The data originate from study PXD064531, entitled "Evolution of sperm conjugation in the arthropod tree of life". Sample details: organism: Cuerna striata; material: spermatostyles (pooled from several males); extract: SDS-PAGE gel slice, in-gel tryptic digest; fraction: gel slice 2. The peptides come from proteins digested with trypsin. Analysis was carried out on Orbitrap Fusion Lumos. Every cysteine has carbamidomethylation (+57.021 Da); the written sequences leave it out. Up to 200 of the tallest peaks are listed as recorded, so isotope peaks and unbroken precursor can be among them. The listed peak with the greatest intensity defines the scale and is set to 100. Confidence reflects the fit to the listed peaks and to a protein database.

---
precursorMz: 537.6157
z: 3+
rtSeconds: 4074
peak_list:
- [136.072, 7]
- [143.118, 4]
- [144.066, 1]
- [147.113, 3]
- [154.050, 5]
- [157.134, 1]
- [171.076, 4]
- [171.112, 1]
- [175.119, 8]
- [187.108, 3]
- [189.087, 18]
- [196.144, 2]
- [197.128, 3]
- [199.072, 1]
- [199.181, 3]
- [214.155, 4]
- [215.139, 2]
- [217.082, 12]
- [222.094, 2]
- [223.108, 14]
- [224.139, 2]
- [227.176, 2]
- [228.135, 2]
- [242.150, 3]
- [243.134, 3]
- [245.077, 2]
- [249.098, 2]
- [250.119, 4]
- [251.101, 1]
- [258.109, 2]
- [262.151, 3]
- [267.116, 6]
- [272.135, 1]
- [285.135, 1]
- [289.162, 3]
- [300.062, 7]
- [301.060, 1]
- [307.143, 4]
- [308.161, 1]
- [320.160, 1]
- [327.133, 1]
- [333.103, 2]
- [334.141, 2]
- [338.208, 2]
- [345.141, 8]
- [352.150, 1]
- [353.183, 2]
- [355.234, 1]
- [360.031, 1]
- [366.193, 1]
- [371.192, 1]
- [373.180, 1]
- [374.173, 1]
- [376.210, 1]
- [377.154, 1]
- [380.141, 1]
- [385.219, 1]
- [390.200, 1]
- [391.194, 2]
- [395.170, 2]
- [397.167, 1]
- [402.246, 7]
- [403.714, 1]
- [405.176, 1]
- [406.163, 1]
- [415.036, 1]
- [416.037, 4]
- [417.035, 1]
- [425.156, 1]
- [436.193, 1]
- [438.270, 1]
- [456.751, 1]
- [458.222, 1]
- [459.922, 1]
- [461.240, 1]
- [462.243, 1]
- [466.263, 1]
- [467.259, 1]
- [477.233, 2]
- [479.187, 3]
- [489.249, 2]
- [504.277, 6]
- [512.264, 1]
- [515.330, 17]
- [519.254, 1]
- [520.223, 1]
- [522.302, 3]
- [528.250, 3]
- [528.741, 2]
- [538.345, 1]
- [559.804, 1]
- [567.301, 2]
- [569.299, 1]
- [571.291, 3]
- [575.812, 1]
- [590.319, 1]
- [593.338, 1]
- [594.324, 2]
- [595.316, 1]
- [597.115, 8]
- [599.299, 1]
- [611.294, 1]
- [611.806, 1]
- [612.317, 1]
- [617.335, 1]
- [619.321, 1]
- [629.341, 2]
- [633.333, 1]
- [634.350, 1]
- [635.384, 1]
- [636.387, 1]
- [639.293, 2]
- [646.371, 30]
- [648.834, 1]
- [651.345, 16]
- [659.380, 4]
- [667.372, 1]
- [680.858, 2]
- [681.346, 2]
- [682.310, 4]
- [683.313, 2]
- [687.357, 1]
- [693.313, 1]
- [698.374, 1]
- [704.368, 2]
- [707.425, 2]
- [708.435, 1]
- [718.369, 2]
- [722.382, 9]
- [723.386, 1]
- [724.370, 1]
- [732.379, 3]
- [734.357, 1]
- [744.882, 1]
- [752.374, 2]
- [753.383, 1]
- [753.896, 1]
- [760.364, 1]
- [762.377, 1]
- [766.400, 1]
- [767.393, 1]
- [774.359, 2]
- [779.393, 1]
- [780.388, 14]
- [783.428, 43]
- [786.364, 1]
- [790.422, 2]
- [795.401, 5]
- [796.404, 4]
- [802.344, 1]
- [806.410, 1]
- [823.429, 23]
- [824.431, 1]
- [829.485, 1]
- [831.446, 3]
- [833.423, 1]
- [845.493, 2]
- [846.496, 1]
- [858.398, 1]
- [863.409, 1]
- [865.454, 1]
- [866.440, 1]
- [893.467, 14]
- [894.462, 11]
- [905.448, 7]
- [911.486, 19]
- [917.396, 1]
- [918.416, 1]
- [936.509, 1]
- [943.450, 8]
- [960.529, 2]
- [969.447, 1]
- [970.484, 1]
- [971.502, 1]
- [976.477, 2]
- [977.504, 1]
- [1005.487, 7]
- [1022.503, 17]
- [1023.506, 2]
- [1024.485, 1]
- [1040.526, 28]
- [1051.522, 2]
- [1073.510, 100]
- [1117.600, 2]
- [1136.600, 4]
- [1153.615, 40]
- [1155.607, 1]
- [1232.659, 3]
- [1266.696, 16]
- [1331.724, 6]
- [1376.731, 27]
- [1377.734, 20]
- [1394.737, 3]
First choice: SEQLLEQHMLLNR [confident]
Mods: none
Theoretical neutral mass: 1609.8246 Da
Intensity explained: 35%
Cleavages seen: 11 of 12
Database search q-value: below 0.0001
Peak labels:
| m/z | ion |
|---|---|
| 175.12 | y1 |
| 289.16 | y2 |
| 402.25 | y3 |
| 515.33 | y4 |
| 646.37 | y5 |
| 783.43 | y6 |
| 911.49 | y7 |
| 1040.53 | y8 |
| 1153.62 | y9 |
| 1266.70 | y10 |
| 217.08 | b2 |
| 345.14 | b3 |
| 458.22 | b4 |
| 272.14 | y2-NH3 |
| 385.22 | y3-NH3 |
| 629.34 | y5-NH3 |
| 766.40 | y6-NH3 |
| 753.90 | y12-NH3^2 |
| 199.07 | b2-H2O |
| 327.13 | b3-H2O |
| 189.09 | a2 |
| 199.18 | internal LL-CO |
| 214.16 | internal QL-CO |
| 215.14 | internal LE-CO |
| 227.18 | internal LL |
| 228.14 | internal LN |
| 242.15 | internal QL |
| 243.13 | internal LE |
| 258.11 | internal EQ |
| 353.18 | internal EQL-H2O |
| 355.23 | internal QLL |
| 371.19 | internal EQL |
| 377.15 | internal EQH-H2O |
| 395.17 | internal EQH |
| 397.17 | internal QHM |